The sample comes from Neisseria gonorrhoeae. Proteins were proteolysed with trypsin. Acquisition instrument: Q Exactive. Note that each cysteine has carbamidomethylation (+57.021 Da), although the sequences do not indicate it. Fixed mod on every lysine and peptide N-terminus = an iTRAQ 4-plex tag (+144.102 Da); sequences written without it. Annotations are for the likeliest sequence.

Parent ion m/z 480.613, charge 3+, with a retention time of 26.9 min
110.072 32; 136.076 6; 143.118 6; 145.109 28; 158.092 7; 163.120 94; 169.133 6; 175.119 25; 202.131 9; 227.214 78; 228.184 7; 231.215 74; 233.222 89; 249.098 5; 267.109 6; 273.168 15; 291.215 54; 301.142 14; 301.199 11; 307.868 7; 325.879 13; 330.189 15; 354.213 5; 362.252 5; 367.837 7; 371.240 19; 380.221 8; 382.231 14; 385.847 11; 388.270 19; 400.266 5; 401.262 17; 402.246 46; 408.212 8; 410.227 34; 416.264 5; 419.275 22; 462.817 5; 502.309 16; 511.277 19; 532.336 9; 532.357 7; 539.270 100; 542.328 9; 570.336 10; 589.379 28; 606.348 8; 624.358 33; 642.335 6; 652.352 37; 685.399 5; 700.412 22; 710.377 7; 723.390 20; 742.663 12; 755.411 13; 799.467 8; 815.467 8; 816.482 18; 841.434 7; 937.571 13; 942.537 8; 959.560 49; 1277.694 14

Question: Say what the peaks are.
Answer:
539.270  b(3)
291.215  y(1)
402.246  y(2)-NH3
652.352  b(4)
410.227  b(2)
624.358  a(4)
110.072  imm. H
145.109  cleaved tag
589.379  y(4)
700.412  y(5)-NH3
419.275  y(2)
723.390  b(5)
511.277  b(8)²⁺
401.262  y(2)-H2O
273.168  b(1)
382.231  a(2)
532.357  y(3)

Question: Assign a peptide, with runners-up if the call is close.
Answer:
1. QHEIAQGIQK [confident]

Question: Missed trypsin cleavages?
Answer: No site was missed.